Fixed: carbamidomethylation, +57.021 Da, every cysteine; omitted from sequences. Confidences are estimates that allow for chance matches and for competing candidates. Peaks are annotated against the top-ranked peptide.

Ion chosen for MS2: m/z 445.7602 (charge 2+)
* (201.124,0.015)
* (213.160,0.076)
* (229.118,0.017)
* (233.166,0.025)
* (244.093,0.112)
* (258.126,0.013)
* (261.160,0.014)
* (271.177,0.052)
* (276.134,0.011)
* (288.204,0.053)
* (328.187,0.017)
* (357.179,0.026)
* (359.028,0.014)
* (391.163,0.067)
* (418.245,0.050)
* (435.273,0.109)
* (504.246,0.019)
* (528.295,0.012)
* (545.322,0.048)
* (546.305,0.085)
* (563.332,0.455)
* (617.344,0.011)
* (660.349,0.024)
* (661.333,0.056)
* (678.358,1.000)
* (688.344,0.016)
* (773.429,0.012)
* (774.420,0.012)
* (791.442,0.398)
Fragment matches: y2 +LR at 288.204; y3 +F at 435.273; y4 +Q at 563.332; y5 +D at 678.358; y6 +L at 791.442; b2 +VL at 213.160; b3 +D at 328.187; y2-NH3 at 271.177; y3-NH3 at 418.245; y4-H2O at 545.322; y4-NH3 at 546.305; y5-H2O at 660.349; y5-NH3 at 661.333; y6-H2O at 773.429; y6-NH3 at 774.420; int LD-CO at 201.124; int LD at 229.118; int FL-CO at 233.166; int DQ at 244.093; int FL at 261.160; int QF at 276.134; int LDQ at 357.179; int DQF at 391.163; int LDQF at 504.246
Putative IDs:
1. VLDQFLR: high
Chemical formula: C41H67N11O11
Precursor error: +4.1 ppm
Intensity explained: 98%
Bonds covered: 5 of 6
Protein: Apolipophorin isoform X1 (LOC113521068, A0A6J1X726)
Observed mass: 889.506 Da
Order not shown by the fragments: L6-R7

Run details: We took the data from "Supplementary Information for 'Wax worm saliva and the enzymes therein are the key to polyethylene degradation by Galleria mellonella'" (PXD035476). Biological source: Galleria mellonella. The study asks whether wax worm (Galleria mellonella larva) saliva and its enzymes oxidize and depolymerize polyethylene. Saliva proteins were profiled by shotgun proteomics, and fractions from size exclusion and ion exchange chromatography were analysed to narrow down candidate oxidases. Conditions of this sample: material: saliva; time: larva; medium: beeswax. Peptides were generated by digestion with trypsin. The experiment used Q Exactive HF as its mass spectrometer.